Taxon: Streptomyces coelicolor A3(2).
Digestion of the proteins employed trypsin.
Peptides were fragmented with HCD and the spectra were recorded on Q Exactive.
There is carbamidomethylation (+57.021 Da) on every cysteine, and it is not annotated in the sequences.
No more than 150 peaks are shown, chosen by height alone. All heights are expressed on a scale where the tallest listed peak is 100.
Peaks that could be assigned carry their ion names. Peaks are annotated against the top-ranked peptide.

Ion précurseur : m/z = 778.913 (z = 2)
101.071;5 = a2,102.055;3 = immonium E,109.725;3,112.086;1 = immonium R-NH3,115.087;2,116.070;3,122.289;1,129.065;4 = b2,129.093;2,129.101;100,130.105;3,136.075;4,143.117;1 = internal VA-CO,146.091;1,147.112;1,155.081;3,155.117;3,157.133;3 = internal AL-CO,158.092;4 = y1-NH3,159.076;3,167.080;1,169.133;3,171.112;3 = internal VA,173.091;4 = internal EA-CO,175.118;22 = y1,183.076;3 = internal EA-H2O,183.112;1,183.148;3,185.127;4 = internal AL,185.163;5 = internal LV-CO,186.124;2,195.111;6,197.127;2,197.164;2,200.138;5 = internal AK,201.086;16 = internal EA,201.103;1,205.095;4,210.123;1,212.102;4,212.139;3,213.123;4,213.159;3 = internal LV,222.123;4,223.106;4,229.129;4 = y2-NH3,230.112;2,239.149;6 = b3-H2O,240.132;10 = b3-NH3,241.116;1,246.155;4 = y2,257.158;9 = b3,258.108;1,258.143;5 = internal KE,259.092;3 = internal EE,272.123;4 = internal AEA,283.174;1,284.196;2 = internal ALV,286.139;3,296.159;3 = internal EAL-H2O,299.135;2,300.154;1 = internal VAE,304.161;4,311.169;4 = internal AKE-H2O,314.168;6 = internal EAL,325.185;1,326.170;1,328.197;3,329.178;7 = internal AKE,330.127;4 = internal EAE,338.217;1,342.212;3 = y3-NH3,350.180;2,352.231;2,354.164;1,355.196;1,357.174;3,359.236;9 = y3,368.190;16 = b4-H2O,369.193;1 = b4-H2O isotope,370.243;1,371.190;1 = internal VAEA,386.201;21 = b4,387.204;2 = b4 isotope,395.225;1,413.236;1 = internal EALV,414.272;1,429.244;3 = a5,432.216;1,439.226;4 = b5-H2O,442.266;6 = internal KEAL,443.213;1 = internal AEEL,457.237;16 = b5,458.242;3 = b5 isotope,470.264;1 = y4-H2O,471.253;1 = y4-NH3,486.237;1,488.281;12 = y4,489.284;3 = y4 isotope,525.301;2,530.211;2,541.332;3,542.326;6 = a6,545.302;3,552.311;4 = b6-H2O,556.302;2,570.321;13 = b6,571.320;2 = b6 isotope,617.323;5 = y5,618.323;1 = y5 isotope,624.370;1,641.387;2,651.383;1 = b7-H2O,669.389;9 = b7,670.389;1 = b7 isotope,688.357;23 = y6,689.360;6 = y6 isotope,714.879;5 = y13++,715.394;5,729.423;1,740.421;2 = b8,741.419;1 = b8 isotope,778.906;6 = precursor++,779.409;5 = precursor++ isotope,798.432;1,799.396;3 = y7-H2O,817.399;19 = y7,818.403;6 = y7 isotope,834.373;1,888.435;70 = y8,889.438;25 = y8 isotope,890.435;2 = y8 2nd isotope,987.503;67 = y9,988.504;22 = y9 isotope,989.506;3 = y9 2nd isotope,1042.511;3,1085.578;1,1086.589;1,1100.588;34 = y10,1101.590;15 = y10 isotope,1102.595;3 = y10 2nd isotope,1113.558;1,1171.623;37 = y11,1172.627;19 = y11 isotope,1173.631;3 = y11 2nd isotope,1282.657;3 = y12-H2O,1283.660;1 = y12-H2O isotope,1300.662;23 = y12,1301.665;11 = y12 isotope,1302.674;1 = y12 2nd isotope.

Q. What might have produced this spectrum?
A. GAKEALVAEAEELAR
Assignment confidence: 99%

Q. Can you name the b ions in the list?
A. b2, b3, b4, b5, b6, b7 and b8.